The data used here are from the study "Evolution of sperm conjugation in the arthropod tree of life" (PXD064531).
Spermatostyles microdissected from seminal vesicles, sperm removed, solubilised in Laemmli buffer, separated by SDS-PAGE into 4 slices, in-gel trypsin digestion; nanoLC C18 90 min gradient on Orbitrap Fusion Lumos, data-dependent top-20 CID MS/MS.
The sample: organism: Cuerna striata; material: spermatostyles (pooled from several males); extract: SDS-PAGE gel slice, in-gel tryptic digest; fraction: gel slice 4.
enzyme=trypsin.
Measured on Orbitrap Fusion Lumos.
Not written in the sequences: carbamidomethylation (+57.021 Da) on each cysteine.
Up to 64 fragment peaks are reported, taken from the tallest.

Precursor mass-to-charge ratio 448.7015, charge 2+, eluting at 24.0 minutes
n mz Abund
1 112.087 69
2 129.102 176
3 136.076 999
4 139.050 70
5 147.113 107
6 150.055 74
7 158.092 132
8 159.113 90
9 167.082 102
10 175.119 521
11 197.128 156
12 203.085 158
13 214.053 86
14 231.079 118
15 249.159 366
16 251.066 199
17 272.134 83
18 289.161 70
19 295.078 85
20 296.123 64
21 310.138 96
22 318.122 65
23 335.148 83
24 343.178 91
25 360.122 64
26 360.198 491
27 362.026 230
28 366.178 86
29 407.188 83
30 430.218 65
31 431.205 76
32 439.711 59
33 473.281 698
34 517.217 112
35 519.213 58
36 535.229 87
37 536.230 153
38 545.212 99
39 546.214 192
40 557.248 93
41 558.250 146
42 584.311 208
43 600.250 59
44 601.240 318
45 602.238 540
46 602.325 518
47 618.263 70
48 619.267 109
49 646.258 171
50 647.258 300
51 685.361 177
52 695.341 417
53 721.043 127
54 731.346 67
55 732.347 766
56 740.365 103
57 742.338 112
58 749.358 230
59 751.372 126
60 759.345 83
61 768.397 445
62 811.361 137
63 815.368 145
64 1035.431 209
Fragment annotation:
175.119  y1 +R
289.161  y2 +N
360.198  y3 +A
473.281  y4 +I
602.325  y5 +E
749.358  y6 +M[Oxidation]
295.078  b2 +M[Oxidation]M[Oxidation]
158.092  y1-NH3
272.134  y2-NH3
584.311  y5-H2O
685.361  y6-CH4SO
731.346  y6-H2O
366.178  y6-H2O++
231.079  b2-CH4SO
360.122  b3-CH4SO
112.087  imm(R-NH3)
Peptide call: M[Oxidation]M[Oxidation]EIANR
Posterior probability: 99%
Competing matches: none
Modifications: oxidation on M1 and oxidation on M2
Chemical formula: C34H61N11O13S2
Monoisotopic mass: 895.3892 Da
Share of listed intensity explained: 29%
Bond coverage: 6 of 6
Observed mass: 895.388 Da